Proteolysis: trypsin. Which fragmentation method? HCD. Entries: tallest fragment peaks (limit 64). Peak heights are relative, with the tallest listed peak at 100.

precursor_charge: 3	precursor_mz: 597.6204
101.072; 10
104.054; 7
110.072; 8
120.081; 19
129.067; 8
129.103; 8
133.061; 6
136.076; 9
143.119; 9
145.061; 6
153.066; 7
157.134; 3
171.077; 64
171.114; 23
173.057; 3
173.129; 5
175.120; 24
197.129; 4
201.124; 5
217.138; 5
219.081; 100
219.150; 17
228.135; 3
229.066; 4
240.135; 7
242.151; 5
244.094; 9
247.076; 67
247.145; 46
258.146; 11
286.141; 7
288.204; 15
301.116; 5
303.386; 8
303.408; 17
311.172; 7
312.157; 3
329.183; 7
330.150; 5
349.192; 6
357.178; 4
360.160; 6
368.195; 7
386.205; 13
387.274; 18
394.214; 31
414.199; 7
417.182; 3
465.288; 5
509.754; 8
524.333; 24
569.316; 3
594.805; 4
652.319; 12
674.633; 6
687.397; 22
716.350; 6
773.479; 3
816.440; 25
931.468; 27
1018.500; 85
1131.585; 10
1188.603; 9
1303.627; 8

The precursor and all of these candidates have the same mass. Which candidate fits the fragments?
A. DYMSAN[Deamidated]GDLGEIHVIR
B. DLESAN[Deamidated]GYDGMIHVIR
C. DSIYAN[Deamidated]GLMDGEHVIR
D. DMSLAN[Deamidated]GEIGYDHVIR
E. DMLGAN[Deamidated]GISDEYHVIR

The answer is E. Matched ions (b and y): 4 for A, 4 for B, 4 for C, 5 for D and 18 for E.

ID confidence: very high
Fragment assignments:
* 101.072 = internal GA-CO
* 104.054 = imm. M
* 110.072 = imm. H
* 129.067 = internal GA
* 136.076 = imm. Y
* 143.119 = internal LG-CO
* 145.061 = internal N[Deamidated]G-CO
* 171.114 = internal LG
* 173.057 = internal N[Deamidated]G
* 173.129 = internal IS-CO
* 175.120 = y1+
* 201.124 = internal IS
* 219.081 = a2+
* 229.066 = b2-H2O+
* 240.135 = internal GIS-H2O
* 242.151 = internal LGA
* 244.094 = internal GAN[Deamidated]
* 247.076 = b2+
* 258.146 = internal GIS
* 286.141 = internal N[Deamidated]GI
* 288.204 = y2+
* 301.116 = internal GAN[Deamidated]G
* 357.178 = internal LGAN[Deamidated]
* 360.160 = b3+
* 387.274 = y3+
* 417.182 = b4+
* 509.754 = y8++
* 524.333 = y4+
* 594.805 = y10++
* 652.319 = y11++
* 687.397 = y5+
* 716.350 = y13++
* 816.440 = y6+
* 931.468 = y7+
* 1018.500 = y8+
* 1131.585 = y9+
* 1188.603 = y10+
* 1303.627 = y11+